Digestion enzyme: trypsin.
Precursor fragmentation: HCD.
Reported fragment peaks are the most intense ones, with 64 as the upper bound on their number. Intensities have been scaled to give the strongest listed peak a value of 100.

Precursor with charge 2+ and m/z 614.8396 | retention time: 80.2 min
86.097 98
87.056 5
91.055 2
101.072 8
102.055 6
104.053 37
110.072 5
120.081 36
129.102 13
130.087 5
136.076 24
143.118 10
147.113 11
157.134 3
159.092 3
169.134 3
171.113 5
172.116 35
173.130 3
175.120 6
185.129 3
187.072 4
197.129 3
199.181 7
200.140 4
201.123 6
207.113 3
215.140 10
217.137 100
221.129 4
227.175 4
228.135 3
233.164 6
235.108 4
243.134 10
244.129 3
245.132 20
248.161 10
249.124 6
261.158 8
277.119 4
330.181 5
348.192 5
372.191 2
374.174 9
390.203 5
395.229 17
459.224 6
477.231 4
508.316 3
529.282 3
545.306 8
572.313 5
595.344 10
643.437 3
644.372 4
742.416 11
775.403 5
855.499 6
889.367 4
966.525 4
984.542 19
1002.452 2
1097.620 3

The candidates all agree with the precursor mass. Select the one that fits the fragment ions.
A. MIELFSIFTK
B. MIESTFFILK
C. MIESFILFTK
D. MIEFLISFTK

MIELFSIFTK, choice A.

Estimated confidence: near certain
Fragment ions: 86.097 -> immonium L/I; 102.055 -> immonium E; 104.053 -> immonium M; 120.081 -> immonium F; 129.102 -> y1-18; 130.087 -> y1-17; 147.113 -> y1; 173.130 -> internal SI-28; 201.123 -> internal SI; 207.113 -> internal FS-28; 215.140 -> internal IE-28; 217.137 -> a2; 221.129 -> internal FT-28; 233.164 -> internal LF-28; 235.108 -> internal FS; 243.134 -> internal IE; 245.132 -> b2; 248.161 -> y2; 249.124 -> internal FT; 261.158 -> internal LF; 330.181 -> internal LFS-18; 348.192 -> internal LFS; 372.191 -> internal ELF-18; 374.174 -> b3; 390.203 -> internal ELF; 395.229 -> y3; 477.231 -> internal ELFS; 508.316 -> y4; 595.344 -> y5; 742.416 -> y6; 855.499 -> y7; 966.525 -> y8-18; 984.542 -> y8; 1097.620 -> y9